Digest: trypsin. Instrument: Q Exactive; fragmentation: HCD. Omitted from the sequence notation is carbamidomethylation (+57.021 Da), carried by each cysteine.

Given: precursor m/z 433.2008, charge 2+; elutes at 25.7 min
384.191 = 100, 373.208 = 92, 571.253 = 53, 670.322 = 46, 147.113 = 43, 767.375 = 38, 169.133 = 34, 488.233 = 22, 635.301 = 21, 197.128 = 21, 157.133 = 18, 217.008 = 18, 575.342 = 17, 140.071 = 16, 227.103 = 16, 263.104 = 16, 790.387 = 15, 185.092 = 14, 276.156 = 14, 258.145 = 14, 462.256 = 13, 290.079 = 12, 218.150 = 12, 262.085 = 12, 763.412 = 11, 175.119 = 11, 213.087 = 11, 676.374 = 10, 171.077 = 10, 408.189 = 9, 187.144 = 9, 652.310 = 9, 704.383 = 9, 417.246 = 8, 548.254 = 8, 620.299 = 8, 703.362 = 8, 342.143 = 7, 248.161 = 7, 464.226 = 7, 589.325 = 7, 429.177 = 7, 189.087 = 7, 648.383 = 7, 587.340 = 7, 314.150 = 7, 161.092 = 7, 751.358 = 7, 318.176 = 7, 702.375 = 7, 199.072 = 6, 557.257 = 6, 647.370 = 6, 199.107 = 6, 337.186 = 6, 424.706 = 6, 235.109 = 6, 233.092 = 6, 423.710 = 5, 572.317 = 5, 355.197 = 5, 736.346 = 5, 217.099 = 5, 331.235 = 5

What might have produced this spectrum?
ETFDPEK (near certain)

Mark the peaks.
- 373.21: y(3)
- 147.11: y(1)
- 488.23: y(4)
- 635.30: y(5)
- 276.16: y(2)
- 258.15: y(2)-H2O
- 213.09: b(2)-H2O
- 355.20: y(3)-H2O
- 736.35: y(6)

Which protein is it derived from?
Coatomer subunit alpha (COPA, Q27954), residues 776 to 782.

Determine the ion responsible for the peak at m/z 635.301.
The ion at m/z 635.301 is y(5), corresponding to the last 5 residues (FDPEK), charge 1+.

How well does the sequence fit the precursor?
Compared with the calculated m/z (433.2005), the error amounts to +0.6 ppm.